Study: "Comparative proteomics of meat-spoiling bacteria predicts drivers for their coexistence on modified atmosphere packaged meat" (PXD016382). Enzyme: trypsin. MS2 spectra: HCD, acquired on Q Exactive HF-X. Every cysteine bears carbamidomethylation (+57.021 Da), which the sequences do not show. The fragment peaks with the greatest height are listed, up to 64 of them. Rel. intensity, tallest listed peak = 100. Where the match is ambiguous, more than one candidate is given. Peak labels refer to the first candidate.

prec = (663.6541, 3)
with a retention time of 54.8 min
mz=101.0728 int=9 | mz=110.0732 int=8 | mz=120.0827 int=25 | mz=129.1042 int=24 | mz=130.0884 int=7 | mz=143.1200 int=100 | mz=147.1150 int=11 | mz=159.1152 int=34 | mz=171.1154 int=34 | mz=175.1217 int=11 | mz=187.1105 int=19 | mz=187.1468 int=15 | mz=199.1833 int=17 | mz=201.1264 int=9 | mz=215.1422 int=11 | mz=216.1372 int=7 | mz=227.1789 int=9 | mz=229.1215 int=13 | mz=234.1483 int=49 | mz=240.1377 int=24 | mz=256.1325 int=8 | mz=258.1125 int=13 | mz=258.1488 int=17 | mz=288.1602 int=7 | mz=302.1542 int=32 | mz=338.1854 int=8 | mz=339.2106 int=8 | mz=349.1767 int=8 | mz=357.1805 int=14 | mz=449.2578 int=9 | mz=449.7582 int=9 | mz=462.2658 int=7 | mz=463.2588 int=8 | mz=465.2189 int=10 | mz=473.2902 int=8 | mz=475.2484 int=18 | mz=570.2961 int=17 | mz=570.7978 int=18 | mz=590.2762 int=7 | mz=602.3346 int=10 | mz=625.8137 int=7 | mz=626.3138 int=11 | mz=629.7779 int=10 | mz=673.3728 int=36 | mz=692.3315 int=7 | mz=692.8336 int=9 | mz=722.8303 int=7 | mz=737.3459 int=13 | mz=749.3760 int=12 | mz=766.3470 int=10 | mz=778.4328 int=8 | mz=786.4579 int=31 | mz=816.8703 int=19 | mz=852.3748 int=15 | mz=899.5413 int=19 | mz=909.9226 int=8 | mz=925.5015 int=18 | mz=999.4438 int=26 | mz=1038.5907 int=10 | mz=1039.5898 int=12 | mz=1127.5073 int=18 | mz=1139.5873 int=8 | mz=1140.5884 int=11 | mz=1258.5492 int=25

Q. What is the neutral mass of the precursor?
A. 1987.940 Da, calculated as (m/z − 1.00728) × 3.

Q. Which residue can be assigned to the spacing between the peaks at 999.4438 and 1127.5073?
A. Observed 128.0635, residue mass 128.0586, matched to glutamine (Q).

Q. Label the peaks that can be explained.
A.
y1 +R: 175.12
y2 +Y: 338.19
y3 +H: 475.25
y4 +D: 590.28
y5 +F: 737.35
y6 +D: 852.37
y7 +F: 999.44
y8 +Q: 1127.51
y9 +M: 1258.55
y9^2: 629.78
y11^2 +SV: 722.83
y12^2 +S: 766.35
y13^2 +T: 816.87
y15^2 +SV: 909.92
b2 +GI: 171.12
b3 +S: 258.15
b3-H2O: 240.14
b4-H2O: 339.21
a2: 143.12
int SVT: 288.16
imm(Q): 101.07
imm(H): 110.07
imm(F): 120.08

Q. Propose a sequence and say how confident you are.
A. GISVTSSVMQFDFDHYR
Probability: 0.99
Likely also present: LTLQHANFLILDEPTNHLDIDSK/4 at m/z 662.61, with y1 147.12, b2 215.14, y2 234.15, y3 349.18, y4 462.27, b7 778.43, b8 925.50, b9 1038.59, y10 1139.59